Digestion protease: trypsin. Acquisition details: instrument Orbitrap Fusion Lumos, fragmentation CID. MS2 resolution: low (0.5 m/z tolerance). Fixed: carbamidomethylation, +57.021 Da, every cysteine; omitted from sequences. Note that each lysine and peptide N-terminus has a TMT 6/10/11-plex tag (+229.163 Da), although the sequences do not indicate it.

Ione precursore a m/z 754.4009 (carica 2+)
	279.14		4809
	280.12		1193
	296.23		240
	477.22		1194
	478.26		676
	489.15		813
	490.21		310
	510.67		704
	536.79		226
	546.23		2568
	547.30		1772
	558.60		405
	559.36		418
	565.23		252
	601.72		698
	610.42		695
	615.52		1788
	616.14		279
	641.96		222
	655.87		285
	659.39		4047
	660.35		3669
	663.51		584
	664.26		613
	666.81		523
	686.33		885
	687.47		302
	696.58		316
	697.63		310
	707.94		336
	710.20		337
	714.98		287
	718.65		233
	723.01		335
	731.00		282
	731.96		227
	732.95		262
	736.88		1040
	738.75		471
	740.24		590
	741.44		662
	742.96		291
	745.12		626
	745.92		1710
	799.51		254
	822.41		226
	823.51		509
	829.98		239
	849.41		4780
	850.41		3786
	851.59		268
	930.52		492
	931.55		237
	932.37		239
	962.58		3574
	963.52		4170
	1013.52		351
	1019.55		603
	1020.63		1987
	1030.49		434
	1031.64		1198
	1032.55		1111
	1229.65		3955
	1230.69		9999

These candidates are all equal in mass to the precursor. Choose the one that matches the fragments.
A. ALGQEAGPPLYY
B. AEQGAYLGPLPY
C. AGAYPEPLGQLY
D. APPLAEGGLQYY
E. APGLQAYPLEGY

B fits best.

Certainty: 0.99
Identified fragments:
279.14 y2
489.15 y4
490.21 y4 M+1
546.23 y5
659.39 y6
686.33 b5
687.47 b5 M+1
822.41 y7
849.41 b6
962.58 b7
1019.55 b8
1229.65 b10